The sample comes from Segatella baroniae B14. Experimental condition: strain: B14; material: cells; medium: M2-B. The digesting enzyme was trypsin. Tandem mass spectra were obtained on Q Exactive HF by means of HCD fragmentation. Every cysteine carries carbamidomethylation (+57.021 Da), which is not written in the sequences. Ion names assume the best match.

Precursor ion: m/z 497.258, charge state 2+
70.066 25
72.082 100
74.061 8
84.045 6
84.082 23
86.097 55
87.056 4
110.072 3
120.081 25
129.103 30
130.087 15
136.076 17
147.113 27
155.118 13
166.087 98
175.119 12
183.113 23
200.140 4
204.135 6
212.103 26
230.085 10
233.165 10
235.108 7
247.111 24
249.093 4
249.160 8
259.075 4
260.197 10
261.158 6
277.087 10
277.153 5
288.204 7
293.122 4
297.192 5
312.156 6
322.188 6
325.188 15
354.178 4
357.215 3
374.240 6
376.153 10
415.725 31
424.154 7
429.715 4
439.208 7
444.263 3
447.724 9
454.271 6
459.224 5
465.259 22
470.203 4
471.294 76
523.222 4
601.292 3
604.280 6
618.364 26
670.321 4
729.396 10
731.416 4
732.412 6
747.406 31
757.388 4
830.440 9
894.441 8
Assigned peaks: 147.11 y1 +K; 260.20 y2 +I; 374.24 y3 +N; 471.29 y4 +P; 618.36 y5 +F; 747.41 y6 +E; 894.44 y7 +M(+15.99); 447.72 y7++; 247.11 b2 +VM(+15.99); 376.15 b3 +E; 523.22 b4 +F; 129.10 y1-H2O; 130.09 y1-NH3; 357.22 y3-NH3; 454.27 y4-NH3; 729.40 y6-H2O; 830.44 y7-CH4SO; 415.73 y7-CH4SO++; 439.21 y7-NH3++; 183.11 b2-CH4SO; 312.16 b3-CH4SO; 459.22 b4-CH4SO; 670.32 b6-CH4SO; 465.26 precursor-CH4SO++; 212.10 PN internal; 249.09 M(+15.99)E-CO internal; 259.08 M(+15.99)E-H2O internal; 277.09 M(+15.99)E internal; 325.19 PNI internal; 424.15 M(+15.99)EF internal; 70.07 imm. P; 72.08 imm. V; 84.05 imm. E-H2O; 84.08 imm. K-NH3; 86.10 imm. L/I; 87.06 imm. N; 120.08 imm. F
Peptide matches:
#1 VM(+15.99)EFPNIK	0.99
Mods: oxidation on M2; Elemental formula: C45H72N10O13S; Intensity explained: 72%; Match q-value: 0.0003; Organism: Segatella baroniae; Neutral mass: 992.501 Da; Residues the ladder does not order: none